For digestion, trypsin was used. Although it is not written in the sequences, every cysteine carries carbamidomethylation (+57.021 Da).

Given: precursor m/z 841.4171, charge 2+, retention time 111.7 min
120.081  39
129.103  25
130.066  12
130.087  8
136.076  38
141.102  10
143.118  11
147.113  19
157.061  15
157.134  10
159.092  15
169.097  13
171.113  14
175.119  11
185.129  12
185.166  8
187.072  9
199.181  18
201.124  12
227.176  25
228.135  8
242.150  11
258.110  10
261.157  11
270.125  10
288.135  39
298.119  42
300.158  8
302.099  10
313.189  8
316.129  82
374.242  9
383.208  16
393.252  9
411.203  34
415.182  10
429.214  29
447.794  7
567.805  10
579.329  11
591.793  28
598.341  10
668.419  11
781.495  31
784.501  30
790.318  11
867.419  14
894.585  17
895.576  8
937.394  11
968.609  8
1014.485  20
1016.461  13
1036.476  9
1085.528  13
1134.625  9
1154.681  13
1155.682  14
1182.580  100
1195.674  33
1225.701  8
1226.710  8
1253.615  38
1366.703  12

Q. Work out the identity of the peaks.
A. 147.11 = y1 +K, 393.25 = y3 +FV, 579.33 = y4 +W, 867.42 = y6 +CQ, 1014.49 = y7 +F, 1085.53 = y8 +A, 1182.58 = y9 +P, 591.79 = y9²⁺, 1253.62 = y10 +A, 1366.70 = y11 +I, 316.13 = b2 +EW, 429.21 = b3 +I, 129.10 = y1-H2O, 130.09 = y1-NH3, 298.12 = b2-H2O, 411.20 = b3-H2O, 288.14 = a2, 141.10 = int AP-CO, 157.13 = int IA-CO, 169.10 = int AP, 185.13 = int IA, 120.08 = imm F, 159.09 = imm W

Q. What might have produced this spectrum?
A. EWIAPAFCQWFVK
Assignment confidence: confident
Likely also present: TSRPLLIIADDVAGEALPTLVLNK, 3+, precursor 840.49. Ions: 261.16 = y2, 374.24 = y3, 781.50 = b7, 968.61 = y9, 1154.68 = y11, 1195.67 = b11